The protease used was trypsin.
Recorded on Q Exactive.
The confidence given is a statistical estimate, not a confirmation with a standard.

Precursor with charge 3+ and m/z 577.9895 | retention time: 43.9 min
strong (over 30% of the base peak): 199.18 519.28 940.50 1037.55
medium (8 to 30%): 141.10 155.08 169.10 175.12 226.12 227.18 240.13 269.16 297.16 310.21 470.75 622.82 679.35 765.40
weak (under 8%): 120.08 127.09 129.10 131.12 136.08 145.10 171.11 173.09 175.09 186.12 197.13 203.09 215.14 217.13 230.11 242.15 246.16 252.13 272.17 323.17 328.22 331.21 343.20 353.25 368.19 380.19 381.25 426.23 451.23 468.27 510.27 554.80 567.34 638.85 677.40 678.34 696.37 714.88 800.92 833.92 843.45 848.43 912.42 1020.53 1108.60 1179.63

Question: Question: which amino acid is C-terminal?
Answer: Arginine, i.e. R.

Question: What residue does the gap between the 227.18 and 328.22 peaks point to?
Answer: Here the gap is 101.04, a match for threonine (T) with its residue mass of 101.05.

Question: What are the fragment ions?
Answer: 519.28 (y9^2), 1037.55 (y9), 199.18 (a2), 940.50 (y8), 227.18 (b2), 226.12 (internal AGP), 470.75 (y8^2), 169.10 (internal PA), 175.12 (y1), 297.16 (internal AGPA), 310.21 (b3-18), 155.08 (internal GP), 141.10 (internal PA-28), 240.13 (internal PAA), 679.35 (y6-17), 173.09 (internal TA), 696.37 (y6), 1108.60 (y10), 145.10 (internal TA-28), 468.27 (y4), 328.22 (b3), 843.45 (y7), 554.80 (y10^2), 331.21 (y3), 127.09 (internal GP-28), 567.34 (y5), 230.11 (internal TAG), 677.40 (b8-18), 1179.63 (y11), 215.14 (internal LT), 638.85 (y12^2), 343.20 (internal LTAG), 381.25 (b4-18), 1020.53 (y9-17), 197.13 (internal LT-18), 120.08 (immonium F), 510.27 (y9-18^2)

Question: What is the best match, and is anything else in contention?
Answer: LLTAGPAAPPFEVHGVR (confident)

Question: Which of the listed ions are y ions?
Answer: y1, y3, y4, y5, y6, y7, y8, y9, y10, y11 and y12.

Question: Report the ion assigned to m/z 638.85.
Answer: At m/z 638.85: y12^2, corresponding to the last 12 residues (PAAPPFEVHGVR), charge 2+.

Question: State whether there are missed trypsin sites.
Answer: No missed cleavages.